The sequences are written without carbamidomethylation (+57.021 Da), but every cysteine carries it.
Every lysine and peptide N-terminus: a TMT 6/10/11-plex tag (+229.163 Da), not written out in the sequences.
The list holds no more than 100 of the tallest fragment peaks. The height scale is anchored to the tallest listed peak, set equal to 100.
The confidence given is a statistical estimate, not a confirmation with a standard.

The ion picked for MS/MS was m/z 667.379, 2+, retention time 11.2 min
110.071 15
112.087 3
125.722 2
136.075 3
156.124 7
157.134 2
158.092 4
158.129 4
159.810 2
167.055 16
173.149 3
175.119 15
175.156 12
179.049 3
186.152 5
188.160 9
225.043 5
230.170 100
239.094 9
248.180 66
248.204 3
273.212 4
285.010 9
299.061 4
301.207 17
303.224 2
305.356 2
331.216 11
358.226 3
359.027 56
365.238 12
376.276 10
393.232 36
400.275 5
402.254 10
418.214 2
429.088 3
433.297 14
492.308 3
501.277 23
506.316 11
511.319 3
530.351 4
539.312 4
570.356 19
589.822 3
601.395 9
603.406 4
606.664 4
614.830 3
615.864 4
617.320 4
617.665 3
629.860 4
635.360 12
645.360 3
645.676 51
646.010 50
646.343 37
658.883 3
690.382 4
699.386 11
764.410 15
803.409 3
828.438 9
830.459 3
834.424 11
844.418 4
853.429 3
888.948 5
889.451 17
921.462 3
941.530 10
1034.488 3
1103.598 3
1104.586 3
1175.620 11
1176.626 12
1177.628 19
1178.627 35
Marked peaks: y2 = 433.297, y3 = 570.356, y5 = 828.438, y6 = 941.530, b1 = 393.232, b2 = 506.316, b3 = 635.360, b4 = 764.410, b6^2 = 629.860, a1 = 365.238, immonium H = 110.071, immonium Y = 136.075, cleaved tag = 230.170
Proposed sequence: YIEEHKG
Chance of being right: 99%
Calculated monoisotopic mass: 1332.7443 Da
Cleavages seen: 6 of 6
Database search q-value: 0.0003
Taxon: Qipengyuania flava
Neutral mass: 1332.743 Da
Order not fixed by the main ion series: none

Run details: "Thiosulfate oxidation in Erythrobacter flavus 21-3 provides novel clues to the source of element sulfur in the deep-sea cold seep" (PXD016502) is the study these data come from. The sample under study is from Qipengyuania flava. Sample details: strain: 21-3; genome: CP032228; material: cells; genotype: wild type; medium: 2216E marine broth in artificial seawater. The digestion used trypsin. Fragment spectra were generated by HCD and measured on Q Exactive Plus.